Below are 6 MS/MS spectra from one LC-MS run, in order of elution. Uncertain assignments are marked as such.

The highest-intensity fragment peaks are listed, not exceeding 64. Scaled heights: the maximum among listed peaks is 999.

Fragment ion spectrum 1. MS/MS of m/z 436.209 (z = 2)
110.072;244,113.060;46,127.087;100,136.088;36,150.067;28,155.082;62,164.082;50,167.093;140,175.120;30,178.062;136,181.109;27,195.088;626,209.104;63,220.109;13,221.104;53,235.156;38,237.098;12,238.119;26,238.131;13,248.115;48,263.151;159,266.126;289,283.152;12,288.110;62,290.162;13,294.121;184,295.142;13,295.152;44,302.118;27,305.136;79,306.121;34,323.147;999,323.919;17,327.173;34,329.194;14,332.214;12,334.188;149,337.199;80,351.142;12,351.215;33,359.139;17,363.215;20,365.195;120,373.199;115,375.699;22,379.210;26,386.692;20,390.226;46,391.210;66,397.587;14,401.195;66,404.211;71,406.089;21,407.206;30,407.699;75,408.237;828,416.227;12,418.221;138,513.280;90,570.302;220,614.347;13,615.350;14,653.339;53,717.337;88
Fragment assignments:
m/z 127.087: a2
m/z 155.082: b2
m/z 175.120: y1
m/z 238.119: b3-CH4SO
m/z 295.142: b4-CH4SO
m/z 302.118: b3
m/z 329.194: y3
m/z 359.139: b4
m/z 375.699: y8-CH4SO^2
m/z 404.211: parent-CH4SO^2
m/z 407.699: y8^2
m/z 416.227: y4
m/z 513.280: y5
m/z 570.302: y6
m/z 653.339: y7-CH4SO
m/z 717.337: y7
Sequences that fit:
1. GPM(+15.99)GPSGPR (confidence 90%)
Chemical formula: C35H58N12O12S; Bond coverage: 7 of 8; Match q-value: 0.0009

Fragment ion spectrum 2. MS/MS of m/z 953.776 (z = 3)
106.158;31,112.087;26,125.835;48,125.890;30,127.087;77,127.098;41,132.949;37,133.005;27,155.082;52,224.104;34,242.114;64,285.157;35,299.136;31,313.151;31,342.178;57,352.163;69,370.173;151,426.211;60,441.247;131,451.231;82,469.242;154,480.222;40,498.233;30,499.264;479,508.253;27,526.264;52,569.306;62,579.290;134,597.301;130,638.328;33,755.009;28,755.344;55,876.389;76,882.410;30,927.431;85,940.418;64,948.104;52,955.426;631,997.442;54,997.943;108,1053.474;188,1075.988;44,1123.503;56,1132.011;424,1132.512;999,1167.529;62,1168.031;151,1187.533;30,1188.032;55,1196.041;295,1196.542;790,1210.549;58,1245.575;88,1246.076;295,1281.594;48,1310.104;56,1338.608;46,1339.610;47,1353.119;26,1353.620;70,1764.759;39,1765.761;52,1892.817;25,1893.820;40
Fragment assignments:
m/z 112.087: imm R-NH3
m/z 127.087: a2
m/z 155.082: b2
m/z 224.104: b3-H2O
m/z 242.114: b3
m/z 285.157: int GAVG
m/z 299.136: b4
m/z 313.151: int PSGA
m/z 342.178: a5
m/z 352.163: b5-H2O
m/z 370.173: b5
m/z 441.247: a6
m/z 451.231: b6-H2O
m/z 469.242: b6
m/z 499.264: y5
m/z 508.253: b7-H2O
m/z 526.264: b7
m/z 569.306: a8
m/z 579.290: b8-H2O
m/z 597.301: b8
m/z 876.389: y18^2
m/z 882.410: y9
m/z 940.418: y20^2
m/z 948.104: parent-NH3^3
m/z 997.442: y21^2
m/z 997.943: y21^2 isotope
m/z 1053.474: y11
m/z 1132.011: y24^2
m/z 1132.512: y24^2 isotope
m/z 1167.529: y25^2
m/z 1168.031: y25^2 isotope
m/z 1187.533: y26-NH3^2
m/z 1188.032: y26-NH3^2 isotope
m/z 1196.041: y26^2
m/z 1196.542: y26^2 isotope
m/z 1245.575: y27^2
m/z 1353.119: y30^2
m/z 1353.620: y30^2 isotope
Sequences that fit:
1. GPSGAVGAP(+15.99)GVNGAP(+15.99)GEAGRDGNPGNDGPP(+15.99)GR (confidence 35%)

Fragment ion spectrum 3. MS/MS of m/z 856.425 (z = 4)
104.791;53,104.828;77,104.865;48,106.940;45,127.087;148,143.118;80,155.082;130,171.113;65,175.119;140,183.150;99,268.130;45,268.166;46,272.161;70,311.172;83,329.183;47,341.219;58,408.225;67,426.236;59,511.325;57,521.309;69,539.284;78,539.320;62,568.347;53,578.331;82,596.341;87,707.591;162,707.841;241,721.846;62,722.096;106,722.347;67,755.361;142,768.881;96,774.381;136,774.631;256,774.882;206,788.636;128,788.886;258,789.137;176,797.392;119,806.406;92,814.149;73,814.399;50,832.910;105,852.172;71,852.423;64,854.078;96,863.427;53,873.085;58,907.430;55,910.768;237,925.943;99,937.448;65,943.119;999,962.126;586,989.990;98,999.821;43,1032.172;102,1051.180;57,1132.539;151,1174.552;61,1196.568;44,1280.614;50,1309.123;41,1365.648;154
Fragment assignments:
m/z 127.087: int GP-CO
m/z 143.118: a2
m/z 155.082: int GP
m/z 171.113: b2
m/z 175.119: y1
m/z 268.130: int GPP(+15.99)
m/z 268.166: int GPI
m/z 272.161: b3
m/z 311.172: b4-H2O
m/z 329.183: b4
m/z 408.225: b5-H2O
m/z 426.236: b5
m/z 511.325: a6
m/z 521.309: b6-H2O
m/z 539.320: b6
m/z 568.347: a7
m/z 578.331: b7-H2O
m/z 596.341: b7
m/z 755.361: y25^3
m/z 768.881: y17^2
m/z 788.636: y36^4
m/z 788.886: y36^4 isotope
m/z 789.137: y36^4 2nd isotope
m/z 797.392: y18^2
m/z 806.406: b19-H2O^2
m/z 832.910: y19^2
m/z 852.172: parent-NH3^4
m/z 852.423: parent-NH3^4 isotope
m/z 854.078: y29^3
m/z 873.085: y30^3
m/z 910.768: y31^3
m/z 925.943: y21^2
m/z 943.119: y32^3
m/z 962.126: y33^3
m/z 989.990: y22^2
m/z 999.821: y34^3
m/z 1032.172: y35^3
m/z 1051.180: y36^3
m/z 1132.539: y25^2
m/z 1196.568: y27^2
m/z 1280.614: y29^2
m/z 1309.123: y30^2
m/z 1365.648: y31^2
Sequences that fit:
1. GLTGPIGPP(+15.99)GPAGAP(+15.99)GDKGEAGPSGPAGPTGARGAP(+15.99)GDR (confidence 30%)

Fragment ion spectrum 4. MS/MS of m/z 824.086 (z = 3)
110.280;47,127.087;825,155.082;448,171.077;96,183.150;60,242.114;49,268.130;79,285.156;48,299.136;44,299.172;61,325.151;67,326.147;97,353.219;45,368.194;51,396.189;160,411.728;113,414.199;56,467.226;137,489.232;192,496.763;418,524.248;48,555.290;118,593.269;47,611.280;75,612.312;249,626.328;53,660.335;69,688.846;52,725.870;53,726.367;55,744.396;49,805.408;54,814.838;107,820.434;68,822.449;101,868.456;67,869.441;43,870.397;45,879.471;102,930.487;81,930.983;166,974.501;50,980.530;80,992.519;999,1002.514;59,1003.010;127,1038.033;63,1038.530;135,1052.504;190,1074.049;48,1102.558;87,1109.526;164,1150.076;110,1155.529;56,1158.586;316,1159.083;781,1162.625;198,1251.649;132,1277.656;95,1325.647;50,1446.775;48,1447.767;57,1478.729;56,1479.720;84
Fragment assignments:
m/z 127.087: a2
m/z 155.082: b2
m/z 171.077: int P(+15.99)G
m/z 242.114: int P(+15.99)GA
m/z 268.130: b3
m/z 285.156: int GLN
m/z 299.172: int P(+15.99)GK
m/z 325.151: b4
m/z 368.194: a5
m/z 396.189: b5
m/z 411.728: y8^2
m/z 414.199: int P(+15.99)GKD
m/z 467.226: b6
m/z 496.763: y10^2
m/z 524.248: b7
m/z 555.290: y5
m/z 593.269: b8-H2O
m/z 611.280: b8
m/z 612.312: y6
m/z 822.449: y8
m/z 879.471: y9
m/z 930.487: y19^2
m/z 930.983: y19^2 isotope
m/z 992.519: y10
m/z 1002.514: y21^2
m/z 1003.010: y21^2 isotope
m/z 1038.033: y22^2
m/z 1038.530: y22^2 isotope
m/z 1150.076: y25-NH3^2
m/z 1158.586: y25^2
m/z 1159.083: y25^2 isotope
m/z 1162.625: y12
m/z 1446.775: y15
m/z 1447.767: y15 isotope
m/z 1478.729: b17
m/z 1479.720: b17 isotope
Sequences that fit:
1. GPP(+15.99)GAAGSP(+15.99)GKDGLNGLP(+15.99)GPIGP(+15.99)P(+15.99)GPR (confidence 35%)
2. GPP(+15.99)GAAGSP(+15.99)GKDGLNGLP(+15.99)GPIGPP(+15.99)GP(+15.99)R (confidence 35%)

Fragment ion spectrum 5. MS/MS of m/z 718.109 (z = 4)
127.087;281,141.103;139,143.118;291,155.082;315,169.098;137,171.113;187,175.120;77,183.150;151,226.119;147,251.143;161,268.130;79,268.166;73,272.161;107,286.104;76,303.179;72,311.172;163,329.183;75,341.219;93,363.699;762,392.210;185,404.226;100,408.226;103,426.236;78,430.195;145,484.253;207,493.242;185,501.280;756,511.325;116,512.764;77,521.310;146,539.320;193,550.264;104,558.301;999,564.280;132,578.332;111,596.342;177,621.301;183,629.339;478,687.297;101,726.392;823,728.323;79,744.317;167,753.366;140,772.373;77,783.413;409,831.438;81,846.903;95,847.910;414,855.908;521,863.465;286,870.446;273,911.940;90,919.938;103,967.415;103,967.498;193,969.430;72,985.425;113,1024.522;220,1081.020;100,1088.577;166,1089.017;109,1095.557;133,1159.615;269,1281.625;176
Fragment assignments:
m/z 127.087: int GP-CO
m/z 141.103: int PA-CO
m/z 143.118: a2
m/z 155.082: int GP
m/z 169.098: int PA
m/z 171.113: b2
m/z 175.120: y1
m/z 226.119: int AGP
m/z 251.143: y5^2
m/z 268.130: int GPP(+15.99)
m/z 268.166: int GPI
m/z 272.161: b3
m/z 286.104: int P(+15.99)GD
m/z 303.179: y3
m/z 311.172: b4-H2O
m/z 329.183: b4
m/z 363.699: y8^2
m/z 392.210: y9^2
m/z 404.226: y4
m/z 408.226: b5-H2O
m/z 426.236: b5
m/z 430.195: int DKGE
m/z 484.253: y11^2
m/z 501.280: y5
m/z 511.325: a6
m/z 512.764: y12^2
m/z 521.310: b6-H2O
m/z 539.320: b6
m/z 558.301: y6
m/z 578.332: b7-H2O
m/z 596.342: b7
m/z 629.339: y7
m/z 726.392: y8
m/z 783.413: y9
m/z 847.910: y19^2
m/z 863.465: b10
m/z 870.446: y10
m/z 911.940: y21^2
m/z 967.498: y11
m/z 1024.522: y12
m/z 1089.017: y25^2
m/z 1095.557: y13
m/z 1281.625: y15
Sequences that fit:
1. GLTGPIGPP(+15.99)GP(+15.99)AGAP(+15.99)GDKGEAGPSGPAGPTGAR (confidence 30%)
2. GLTGPIGP(+15.99)P(+15.99)GPAGAP(+15.99)GDKGEAGPSGPAGPTGAR (confidence 5%)

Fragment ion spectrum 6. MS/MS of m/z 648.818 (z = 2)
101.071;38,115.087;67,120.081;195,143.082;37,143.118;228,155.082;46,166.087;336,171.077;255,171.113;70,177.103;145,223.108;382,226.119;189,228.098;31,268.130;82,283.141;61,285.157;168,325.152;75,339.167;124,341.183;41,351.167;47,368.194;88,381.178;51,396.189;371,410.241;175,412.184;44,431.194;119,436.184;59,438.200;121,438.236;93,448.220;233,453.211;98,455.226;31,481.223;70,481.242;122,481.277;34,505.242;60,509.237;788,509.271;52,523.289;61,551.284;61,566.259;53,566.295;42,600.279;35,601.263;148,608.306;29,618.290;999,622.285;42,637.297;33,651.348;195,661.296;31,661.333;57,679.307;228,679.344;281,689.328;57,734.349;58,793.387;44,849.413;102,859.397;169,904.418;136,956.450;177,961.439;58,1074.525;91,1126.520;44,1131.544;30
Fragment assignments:
m/z 101.071: imm Q
m/z 143.118: a2
m/z 171.113: b2
m/z 341.183: b4
m/z 410.241: a5
m/z 431.194: y4-NH3
m/z 438.236: b5
m/z 448.220: y4
m/z 523.289: a6
m/z 551.284: b6
m/z 608.306: b7
m/z 689.328: y6
m/z 849.413: b9
m/z 859.397: y8
m/z 956.450: y9
m/z 1126.520: y11
Sequences that fit:
1. GLP(+15.99)GPP(+15.99)GP(+15.99)QGESR (confidence 40%)

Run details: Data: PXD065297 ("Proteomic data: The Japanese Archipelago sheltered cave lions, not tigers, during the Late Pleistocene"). Modern bone powder (20 mg) incubated in 50 mM ammonium bicarbonate at 65 °C, BCA-quantified, 20 µg digested overnight with trypsin, C18 StageTip cleanup; nanoLC C18 15 cm column, 77-min gradient, Orbitrap DDA. Sample details: organism: Panthera leo; material: bone; setting: modern museum specimen; extract: ammonium bicarbonate extraction, trypsin digestion. For digestion, trypsin was used. Instrument used: Orbitrap Exploris 480. Fragmentation used: HCD.